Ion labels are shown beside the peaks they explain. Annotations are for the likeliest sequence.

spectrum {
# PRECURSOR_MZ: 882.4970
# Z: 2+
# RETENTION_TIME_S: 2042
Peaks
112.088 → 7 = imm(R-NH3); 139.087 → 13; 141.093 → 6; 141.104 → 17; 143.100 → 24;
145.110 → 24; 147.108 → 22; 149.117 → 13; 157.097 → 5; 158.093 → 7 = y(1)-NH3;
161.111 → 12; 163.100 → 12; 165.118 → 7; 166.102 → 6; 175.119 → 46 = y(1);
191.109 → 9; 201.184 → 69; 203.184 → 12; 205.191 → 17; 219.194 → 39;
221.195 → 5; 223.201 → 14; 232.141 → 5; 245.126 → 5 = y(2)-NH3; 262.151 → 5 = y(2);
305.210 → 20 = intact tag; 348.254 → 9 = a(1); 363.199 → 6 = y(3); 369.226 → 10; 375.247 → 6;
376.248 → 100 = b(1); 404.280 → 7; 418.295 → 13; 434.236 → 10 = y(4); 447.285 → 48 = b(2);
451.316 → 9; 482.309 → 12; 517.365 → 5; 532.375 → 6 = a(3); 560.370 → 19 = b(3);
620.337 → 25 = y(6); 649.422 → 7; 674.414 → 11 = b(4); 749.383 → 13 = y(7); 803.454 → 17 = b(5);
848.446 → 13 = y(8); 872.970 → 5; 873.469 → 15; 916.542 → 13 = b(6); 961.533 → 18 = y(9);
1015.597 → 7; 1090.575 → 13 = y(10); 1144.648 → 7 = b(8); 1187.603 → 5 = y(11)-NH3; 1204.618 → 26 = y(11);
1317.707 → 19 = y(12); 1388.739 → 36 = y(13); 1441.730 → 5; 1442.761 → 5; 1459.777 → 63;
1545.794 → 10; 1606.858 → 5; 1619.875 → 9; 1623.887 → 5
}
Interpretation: (itraq8)-AALNELVESVATSR
P(correct): 99%
Elemental formula: C68[13C]7H130N21[15N]O26; Precursor error: +3.5 ppm; Order not shown by the fragments: S9-V10

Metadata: In terms of species, the sample is from Acanthochromis polyacanthus. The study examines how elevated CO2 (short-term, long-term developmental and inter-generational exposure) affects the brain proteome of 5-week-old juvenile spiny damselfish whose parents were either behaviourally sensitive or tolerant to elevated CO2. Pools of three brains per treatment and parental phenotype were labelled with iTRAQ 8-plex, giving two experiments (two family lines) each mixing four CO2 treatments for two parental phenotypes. Sample details: material: whole brain; time: juvenile, 5 weeks old; extract: protein, tryptic peptides, SCX fractionated; mixed channels: control and elevated CO2 (short-term, long-term, inter-generational) for sensitive and tolerant parental phenotypes. Peptides were produced with trypsin as the protease. MS/MS acquired on Q Exactive HF.